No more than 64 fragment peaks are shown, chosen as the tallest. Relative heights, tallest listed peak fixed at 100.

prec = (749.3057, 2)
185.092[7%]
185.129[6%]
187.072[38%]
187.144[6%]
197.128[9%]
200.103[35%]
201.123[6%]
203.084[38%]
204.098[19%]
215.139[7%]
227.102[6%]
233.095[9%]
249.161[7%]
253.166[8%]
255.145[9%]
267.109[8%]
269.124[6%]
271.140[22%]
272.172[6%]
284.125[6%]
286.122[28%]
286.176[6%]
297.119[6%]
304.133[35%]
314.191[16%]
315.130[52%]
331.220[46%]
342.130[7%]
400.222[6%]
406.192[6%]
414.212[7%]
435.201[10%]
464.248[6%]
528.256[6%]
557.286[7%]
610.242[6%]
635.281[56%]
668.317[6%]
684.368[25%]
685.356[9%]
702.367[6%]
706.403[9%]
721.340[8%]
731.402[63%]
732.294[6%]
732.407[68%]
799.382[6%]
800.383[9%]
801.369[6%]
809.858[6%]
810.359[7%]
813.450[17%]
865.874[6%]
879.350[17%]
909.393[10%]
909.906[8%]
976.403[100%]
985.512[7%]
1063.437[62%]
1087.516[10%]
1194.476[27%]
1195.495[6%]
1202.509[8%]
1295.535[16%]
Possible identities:
- MATMSPEDAEMER, secure
Modified residues: none | Calculated mass: 1496.5946 Da | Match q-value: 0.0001 | From protein: MIF4G domain-containing protein (LMXM_10_1080, E9ANB8) | Protein's organism: Leishmania mexicana | Observed mass: 1496.597 Da
Annotated peaks: 203.084 b2, 286.122 b3-H2O, 304.133 b3, 342.130 int(PED), 435.201 y3, 635.281 y5, 732.294 y6-H2O, 879.350 y7, 976.403 y8, 1063.437 y9, 1194.476 y10, 1295.535 y11

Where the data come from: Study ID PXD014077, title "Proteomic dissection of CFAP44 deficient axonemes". The sample is from Leishmania mexicana MHOM/GT/2001/U1103. Conditions of this sample: strain: MHOM/GT/2001/U1103 Cas9 T7; material: flagellar skeletons (axonemes) of promastigotes; genotype: parental (Cas9 T7); extract: detergent- and salt-insoluble flagellar skeleton fraction. For digestion, trypsin was used. For these measurements the instrument was Q Exactive and fragmentation was done by HCD.